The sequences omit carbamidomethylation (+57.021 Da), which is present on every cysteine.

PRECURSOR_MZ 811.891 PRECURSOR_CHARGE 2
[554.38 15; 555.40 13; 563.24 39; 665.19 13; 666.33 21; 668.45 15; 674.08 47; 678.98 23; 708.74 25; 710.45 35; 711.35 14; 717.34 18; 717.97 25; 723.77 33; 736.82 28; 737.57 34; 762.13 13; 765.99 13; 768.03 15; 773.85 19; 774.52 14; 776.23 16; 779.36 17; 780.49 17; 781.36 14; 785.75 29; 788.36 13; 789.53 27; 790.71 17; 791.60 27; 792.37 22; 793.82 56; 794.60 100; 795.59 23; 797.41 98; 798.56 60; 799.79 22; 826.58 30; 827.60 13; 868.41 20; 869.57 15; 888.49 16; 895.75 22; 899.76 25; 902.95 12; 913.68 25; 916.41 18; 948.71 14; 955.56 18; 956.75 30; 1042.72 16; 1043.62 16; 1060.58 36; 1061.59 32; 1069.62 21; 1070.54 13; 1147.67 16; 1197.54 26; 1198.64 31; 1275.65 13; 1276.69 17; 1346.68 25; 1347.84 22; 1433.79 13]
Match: AAGLLGANSASFSQASGN (very high)
Modifications: none; Theoretical neutral mass: 1621.7696 Da; Backbone bonds with an ion: 11 of 17; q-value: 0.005; Protein: Decreased expression in renal and prostate cancer protein (DERPC, P0CG12); Position in protein: 281-298; Observed mass: 1621.767 Da; Order taken from the database: A1-L5, G6-A7, G17-N18
Fragment matches: 554.38 (b7), 563.24 (y6), 668.45 (b8), 710.45 (y7), 711.35 (y7 isotope), 779.36 (y8-H2O), 797.41 (y8), 798.56 (y8 isotope), 826.58 (b10), 827.60 (b10 isotope), 868.41 (y9), 869.57 (y9 isotope), 955.56 (y10), 1043.62 (b12-NH3), 1060.58 (b12), 1069.62 (y11), 1070.54 (y11 isotope), 1147.67 (b13), 1197.54 (y13), 1275.65 (b14), 1346.68 (b15), 1347.84 (b15 isotope), 1433.79 (b16)

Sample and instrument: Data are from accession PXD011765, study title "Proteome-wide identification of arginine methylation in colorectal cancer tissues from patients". Sample: Homo sapiens. Recorded for this sample: material: colon tumour tissue, pooled from 10 patients; clinical group: colorectal cancer stage II and III. The digesting enzyme was trypsin. Setup: LTQ Orbitrap Velos, CID. Low-resolution MS/MS; allow 0.5 m/z on fragment masses.